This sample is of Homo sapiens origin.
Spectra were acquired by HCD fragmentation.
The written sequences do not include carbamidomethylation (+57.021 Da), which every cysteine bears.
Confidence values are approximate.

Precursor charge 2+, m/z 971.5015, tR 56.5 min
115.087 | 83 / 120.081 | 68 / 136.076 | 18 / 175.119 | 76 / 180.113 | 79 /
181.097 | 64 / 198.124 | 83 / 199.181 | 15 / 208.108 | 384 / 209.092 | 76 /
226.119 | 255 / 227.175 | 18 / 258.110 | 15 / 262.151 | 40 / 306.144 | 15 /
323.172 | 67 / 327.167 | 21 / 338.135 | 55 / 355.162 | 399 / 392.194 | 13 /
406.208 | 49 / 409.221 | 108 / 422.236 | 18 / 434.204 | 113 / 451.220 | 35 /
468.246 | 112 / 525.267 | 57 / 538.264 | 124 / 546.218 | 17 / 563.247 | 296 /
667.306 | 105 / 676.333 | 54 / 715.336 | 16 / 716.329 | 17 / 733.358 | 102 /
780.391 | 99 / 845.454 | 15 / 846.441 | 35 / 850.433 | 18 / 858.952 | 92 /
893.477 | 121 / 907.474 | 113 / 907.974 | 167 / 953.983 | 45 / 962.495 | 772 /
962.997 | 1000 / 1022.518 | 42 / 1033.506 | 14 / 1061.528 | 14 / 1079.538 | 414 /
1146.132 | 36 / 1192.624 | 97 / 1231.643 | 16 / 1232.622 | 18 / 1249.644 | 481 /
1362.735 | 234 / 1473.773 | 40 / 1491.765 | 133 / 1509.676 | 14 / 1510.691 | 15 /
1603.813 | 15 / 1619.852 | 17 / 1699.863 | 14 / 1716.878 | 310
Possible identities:
- QPPQELGLGELLEEFSR | 99%
PTMs: none; Formula: C86H136N22O29; Intensity explained: 92%; Protein match: Phosphatidylinositol-3,5-bisphosphate 3-phosphatase MTMR14 (MTMR14, Q8NCE2); Protein positions: 22-38; Observed mass: 1940.988 Da; Residues the ladder does not order: none
Identified fragments:
120.081	immonium F
175.119	y1
198.124	a2
199.181	int(LL-CO)
208.108	b2-H2O
209.092	b2-NH3
226.119	b2
227.175	int(LL)
258.110	int(QE)
262.151	y2
306.144	b3-NH3
323.172	b3
355.162	int(PQE)
392.194	y3-NH3
409.221	y3
434.204	b4-NH3
468.246	int(PQEL)
525.267	int(PQELG)
538.264	y4
563.247	b5-NH3
667.306	y5
676.333	b6-NH3
733.358	b7-NH3
780.391	y6
845.454	b8-H2O
846.441	b8-NH3
850.433	y15-NH3^2
858.952	y15^2
893.477	y7
907.474	y16^2
907.974	y16^2+i
962.495	p-H2O^2
962.997	p-NH3^2
1022.518	y8
1061.528	y9-H2O
1079.538	y9
1192.624	y10
1231.643	y11-H2O
1232.622	y11-NH3
1249.644	y11
1362.735	y12
1473.773	y13-H2O
1491.765	y13
1699.863	y15-NH3
1716.878	y15